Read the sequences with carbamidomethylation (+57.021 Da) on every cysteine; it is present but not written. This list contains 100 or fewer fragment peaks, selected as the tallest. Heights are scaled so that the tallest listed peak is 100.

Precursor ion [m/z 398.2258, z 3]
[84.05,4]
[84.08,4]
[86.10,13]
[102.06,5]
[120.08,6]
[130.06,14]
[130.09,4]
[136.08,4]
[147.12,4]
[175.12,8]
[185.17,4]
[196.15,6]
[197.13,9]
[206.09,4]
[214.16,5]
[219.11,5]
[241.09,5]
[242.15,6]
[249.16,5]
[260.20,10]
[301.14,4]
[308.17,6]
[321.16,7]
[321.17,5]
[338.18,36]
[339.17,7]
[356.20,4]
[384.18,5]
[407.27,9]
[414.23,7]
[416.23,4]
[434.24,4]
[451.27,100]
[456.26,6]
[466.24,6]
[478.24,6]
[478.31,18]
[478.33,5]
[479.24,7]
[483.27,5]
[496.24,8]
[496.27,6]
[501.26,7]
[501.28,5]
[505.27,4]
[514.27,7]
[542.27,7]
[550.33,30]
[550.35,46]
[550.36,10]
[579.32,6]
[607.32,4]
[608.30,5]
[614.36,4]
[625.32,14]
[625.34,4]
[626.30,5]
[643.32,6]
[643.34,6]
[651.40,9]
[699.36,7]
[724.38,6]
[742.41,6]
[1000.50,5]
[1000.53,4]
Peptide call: QINWTVLYR, probability 0.99
Molecular formula: C56H85N15O14 | Mass error: +13.0 ppm | Bond coverage: 7 of 8 | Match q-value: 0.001 | Protein match: Large ribosomal subunit protein eL24 (RPL24, P83731) | Measured neutral mass: 1191.656 Da | Order not fixed by the main ion series: Q1-I2
Marked peaks:
Imm-L/I 86.10
Imm-Y 136.08
y1+ 175.12
a2+ 214.16
b2+ 242.15
y2-NH3+ 321.16
y2+ 338.18
b3-NH3+ 339.17
b3+ 356.20
y3-NH3+ 434.24
y3+ 451.27
b4+ 542.27
y4+ 550.33
b5-H2O+ 625.32
b5-NH3+ 626.30
b5+ 643.32
y5+ 651.40
b6-H2O+ 724.38
b6+ 742.41
b8-H2O+ 1000.53

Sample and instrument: In terms of species, the sample is from Homo sapiens. Enzyme: trypsin. Run on TripleTOF 5600.